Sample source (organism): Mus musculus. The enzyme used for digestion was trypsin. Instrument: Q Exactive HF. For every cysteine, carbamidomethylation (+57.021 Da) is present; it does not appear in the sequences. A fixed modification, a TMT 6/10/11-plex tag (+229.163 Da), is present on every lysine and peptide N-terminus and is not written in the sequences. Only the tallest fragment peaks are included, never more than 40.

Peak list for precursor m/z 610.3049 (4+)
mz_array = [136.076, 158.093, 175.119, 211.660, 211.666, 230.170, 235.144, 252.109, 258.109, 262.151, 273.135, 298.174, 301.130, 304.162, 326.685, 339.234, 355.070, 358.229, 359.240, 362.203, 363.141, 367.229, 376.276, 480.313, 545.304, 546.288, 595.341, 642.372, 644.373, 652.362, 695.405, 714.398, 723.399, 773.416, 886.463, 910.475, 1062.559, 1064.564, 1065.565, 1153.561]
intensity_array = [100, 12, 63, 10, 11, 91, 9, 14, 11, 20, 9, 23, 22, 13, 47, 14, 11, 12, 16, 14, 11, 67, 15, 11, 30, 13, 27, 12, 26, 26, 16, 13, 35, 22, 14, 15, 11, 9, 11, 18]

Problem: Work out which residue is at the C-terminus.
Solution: R, that is, arginine.

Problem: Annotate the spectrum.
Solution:
immonium Y 136.08
y1-NH3 158.09
y1 175.12
tag ion 230.17
int HN 252.11
int GEA 258.11
int YH-CO 273.14
b3(2+) 298.17
int YH 301.13
y8(3+) 304.16
b4(2+) 326.69
a1 339.23
y3 359.24
b5(2+) 362.20
b1 367.23
b2 480.31
y5 545.30
b3 595.34
y6 644.37
b4 652.36
a5 695.41
b5 723.40
y7 773.42
b6 886.46
y8 910.48
y10 1153.56

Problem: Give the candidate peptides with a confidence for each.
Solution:
* HIDGAYVYHNEHEVGEAIR (0.99)

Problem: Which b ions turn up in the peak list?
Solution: b1, b2, b3, b4, b5 and b6.

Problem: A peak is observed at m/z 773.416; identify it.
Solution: The ion y7 accounts for m/z 773.416: the last 7 residues (EVGEAIR), charge 1+.

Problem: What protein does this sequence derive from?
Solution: Aldo-keto reductase family 1 member D1 (Akr1d1, Q8VCX1), residues 50 to 68.